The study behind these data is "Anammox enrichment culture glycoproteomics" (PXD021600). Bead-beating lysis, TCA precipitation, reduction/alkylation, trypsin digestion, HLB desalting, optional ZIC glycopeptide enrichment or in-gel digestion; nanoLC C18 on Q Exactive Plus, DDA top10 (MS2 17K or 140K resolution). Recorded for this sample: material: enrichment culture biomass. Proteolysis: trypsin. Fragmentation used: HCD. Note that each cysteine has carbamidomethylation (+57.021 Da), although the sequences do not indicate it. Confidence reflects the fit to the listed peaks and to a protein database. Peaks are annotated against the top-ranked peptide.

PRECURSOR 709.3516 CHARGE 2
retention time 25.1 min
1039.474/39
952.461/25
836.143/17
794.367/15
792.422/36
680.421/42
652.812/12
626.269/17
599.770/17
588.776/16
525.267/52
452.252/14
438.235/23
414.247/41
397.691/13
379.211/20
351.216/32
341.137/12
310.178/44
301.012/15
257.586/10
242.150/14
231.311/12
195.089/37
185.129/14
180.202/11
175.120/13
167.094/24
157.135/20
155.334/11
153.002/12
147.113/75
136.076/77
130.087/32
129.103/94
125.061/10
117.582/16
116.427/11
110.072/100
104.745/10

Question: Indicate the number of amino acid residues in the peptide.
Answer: Residue count: 14.

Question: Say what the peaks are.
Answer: 110.07: immonium H; 129.10: y1-H2O; 136.08: immonium Y; 147.11: y1; 525.27: y5; 310.18: y2; 1039.47: y10; 195.09: internal GH; 792.42: y8; 351.22: a4; 130.09: y1-NH3; 952.46: y9; 167.09: internal GH-CO; 438.24: y4; 157.14: a2; 379.21: b4; 626.27: b6; 588.78: y11++; 794.37: b8; 185.13: b2; 242.15: b3; 397.69: b8++; 652.81: y13++

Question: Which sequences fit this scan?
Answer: LAGHSCPAVSGAYK (99%)